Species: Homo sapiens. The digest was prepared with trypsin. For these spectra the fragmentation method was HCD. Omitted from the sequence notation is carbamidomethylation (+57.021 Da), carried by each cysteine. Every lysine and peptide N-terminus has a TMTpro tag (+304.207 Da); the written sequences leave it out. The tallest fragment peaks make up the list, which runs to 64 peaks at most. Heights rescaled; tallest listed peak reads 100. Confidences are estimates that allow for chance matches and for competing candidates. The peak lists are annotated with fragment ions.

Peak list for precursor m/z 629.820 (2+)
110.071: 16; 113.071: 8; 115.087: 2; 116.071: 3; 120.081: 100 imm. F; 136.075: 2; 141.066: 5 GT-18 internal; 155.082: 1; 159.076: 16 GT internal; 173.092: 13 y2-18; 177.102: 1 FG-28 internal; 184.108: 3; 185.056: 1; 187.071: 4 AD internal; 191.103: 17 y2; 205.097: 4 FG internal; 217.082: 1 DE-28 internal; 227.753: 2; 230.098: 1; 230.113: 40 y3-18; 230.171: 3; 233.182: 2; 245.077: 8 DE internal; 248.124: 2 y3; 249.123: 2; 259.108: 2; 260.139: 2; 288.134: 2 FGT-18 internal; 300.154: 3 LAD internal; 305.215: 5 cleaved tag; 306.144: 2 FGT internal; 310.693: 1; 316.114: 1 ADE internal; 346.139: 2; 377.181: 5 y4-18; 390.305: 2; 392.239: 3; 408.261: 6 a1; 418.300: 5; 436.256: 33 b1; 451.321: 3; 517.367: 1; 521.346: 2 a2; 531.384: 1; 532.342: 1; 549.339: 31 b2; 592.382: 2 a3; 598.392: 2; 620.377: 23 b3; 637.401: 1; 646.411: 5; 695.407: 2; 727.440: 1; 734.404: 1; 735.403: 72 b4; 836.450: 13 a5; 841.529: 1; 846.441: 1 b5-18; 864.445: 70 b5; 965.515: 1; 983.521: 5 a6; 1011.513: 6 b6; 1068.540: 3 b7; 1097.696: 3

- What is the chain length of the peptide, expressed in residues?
  The peptide is 9 residues long.

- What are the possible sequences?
  1) MLADEFGTA [high, 99%]